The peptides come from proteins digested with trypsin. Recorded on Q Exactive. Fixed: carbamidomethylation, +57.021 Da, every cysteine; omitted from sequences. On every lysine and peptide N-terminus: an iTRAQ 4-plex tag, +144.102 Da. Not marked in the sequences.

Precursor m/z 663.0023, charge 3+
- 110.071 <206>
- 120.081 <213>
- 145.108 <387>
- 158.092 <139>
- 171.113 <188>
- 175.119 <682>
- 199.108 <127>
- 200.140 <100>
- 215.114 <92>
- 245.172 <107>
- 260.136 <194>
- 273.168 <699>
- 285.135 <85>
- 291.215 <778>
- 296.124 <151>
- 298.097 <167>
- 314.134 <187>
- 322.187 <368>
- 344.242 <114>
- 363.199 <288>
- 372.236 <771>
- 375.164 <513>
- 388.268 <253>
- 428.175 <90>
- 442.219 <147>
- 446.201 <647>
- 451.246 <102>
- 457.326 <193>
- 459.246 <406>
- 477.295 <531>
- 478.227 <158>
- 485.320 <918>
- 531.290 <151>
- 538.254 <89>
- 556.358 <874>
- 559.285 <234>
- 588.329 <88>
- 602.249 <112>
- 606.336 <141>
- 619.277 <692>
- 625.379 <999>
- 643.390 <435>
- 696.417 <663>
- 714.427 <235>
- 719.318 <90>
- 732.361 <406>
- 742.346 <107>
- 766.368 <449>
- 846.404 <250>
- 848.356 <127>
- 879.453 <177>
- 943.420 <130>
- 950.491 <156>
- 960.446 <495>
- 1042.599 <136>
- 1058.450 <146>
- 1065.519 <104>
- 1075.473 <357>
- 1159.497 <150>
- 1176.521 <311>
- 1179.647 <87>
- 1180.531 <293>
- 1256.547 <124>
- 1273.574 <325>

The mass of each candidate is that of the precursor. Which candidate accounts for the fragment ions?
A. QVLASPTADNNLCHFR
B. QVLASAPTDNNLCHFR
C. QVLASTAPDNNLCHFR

The answer is B, QVLASAPTDNNLCHFR.

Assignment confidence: 99%
Matched peaks:
175.12  y1
322.19  y2
459.25  y3
619.28  y4
732.36  y5
846.40  y6
960.45  y7
1075.47  y8
1176.52  y9
1273.57  y10
273.17  b1
372.24  b2
485.32  b3
556.36  b4
643.39  b5
714.43  b6
158.09  y1-NH3
442.22  y3-NH3
602.25  y4-NH3
943.42  y7-NH3
1058.45  y8-NH3
1159.50  y9-NH3
1256.55  y10-NH3
625.38  b5-H2O
696.42  b6-H2O
245.17  a1
344.24  a2
457.33  a3
171.11  int(PT-CO)
199.11  int(PT)
285.14  int(HF)
296.12  int(PTD-H2O)
298.10  int(CH)
314.13  int(PTD)
428.18  int(PTDN)
110.07  immonium H
120.08  immonium F
145.11  cleaved tag